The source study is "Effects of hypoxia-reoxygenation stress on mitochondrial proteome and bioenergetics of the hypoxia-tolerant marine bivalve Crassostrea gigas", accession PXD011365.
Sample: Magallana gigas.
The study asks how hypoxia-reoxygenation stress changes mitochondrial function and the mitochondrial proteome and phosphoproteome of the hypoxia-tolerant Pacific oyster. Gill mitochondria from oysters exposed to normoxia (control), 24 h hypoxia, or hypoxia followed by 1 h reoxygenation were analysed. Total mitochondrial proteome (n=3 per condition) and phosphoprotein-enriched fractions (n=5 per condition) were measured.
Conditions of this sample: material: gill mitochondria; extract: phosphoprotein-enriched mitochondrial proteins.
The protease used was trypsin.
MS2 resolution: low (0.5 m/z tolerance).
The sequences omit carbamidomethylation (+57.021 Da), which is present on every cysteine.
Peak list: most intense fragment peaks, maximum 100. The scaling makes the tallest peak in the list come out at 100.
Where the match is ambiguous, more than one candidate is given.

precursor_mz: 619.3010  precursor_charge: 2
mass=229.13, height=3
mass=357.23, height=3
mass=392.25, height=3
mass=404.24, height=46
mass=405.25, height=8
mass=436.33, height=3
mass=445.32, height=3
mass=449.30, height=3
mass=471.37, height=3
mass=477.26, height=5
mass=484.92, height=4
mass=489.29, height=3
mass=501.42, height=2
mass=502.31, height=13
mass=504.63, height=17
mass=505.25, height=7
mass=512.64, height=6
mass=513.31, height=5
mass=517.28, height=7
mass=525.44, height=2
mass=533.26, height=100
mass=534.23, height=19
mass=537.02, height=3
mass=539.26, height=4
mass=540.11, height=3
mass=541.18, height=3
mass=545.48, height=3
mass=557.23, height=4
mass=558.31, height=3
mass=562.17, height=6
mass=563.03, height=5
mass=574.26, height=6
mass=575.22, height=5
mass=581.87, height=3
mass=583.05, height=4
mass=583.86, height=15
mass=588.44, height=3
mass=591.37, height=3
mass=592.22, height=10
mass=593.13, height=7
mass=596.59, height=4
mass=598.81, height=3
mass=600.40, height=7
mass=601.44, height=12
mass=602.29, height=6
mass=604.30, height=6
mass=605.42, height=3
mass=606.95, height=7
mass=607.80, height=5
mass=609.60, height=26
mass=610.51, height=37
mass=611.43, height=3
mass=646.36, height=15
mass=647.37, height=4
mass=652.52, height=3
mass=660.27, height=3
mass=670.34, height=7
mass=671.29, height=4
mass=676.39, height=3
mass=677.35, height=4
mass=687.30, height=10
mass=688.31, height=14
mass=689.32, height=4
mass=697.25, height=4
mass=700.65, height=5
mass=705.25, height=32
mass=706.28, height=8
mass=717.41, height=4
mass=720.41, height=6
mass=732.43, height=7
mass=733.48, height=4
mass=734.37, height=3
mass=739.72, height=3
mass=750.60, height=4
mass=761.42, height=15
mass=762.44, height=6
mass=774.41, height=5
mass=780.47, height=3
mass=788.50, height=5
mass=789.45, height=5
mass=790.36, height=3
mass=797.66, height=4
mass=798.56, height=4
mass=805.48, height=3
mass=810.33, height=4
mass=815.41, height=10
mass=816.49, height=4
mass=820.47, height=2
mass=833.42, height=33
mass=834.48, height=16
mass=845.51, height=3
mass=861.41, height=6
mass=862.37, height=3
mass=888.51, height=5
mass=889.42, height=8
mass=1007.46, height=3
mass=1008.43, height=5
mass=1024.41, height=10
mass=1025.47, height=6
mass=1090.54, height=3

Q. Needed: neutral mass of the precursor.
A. 1236.587 Da. Working: subtract the proton mass 1.00728 from the m/z, then multiply by 2.

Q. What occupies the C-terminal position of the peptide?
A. Residue: arginine (R).

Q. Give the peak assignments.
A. 533.26 y4, 610.51 parent-H2O^2, 705.25 b6, 534.23 y4 M+1, 761.42 y6, 646.36 y5, 688.31 b6-NH3, 502.31 y8^2, 592.22 b5, 687.30 b6-H2O, 889.42 y7, 706.28 b6 M+1, 762.44 y6 M+1, 574.26 b5-H2O, 477.26 b4, 647.37 y5 M+1, 689.32 b6-NH3 M+1, 1090.54 y9

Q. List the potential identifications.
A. FSNQDIPNFR
Est. probability: 99%

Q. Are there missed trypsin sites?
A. No missed cleavages.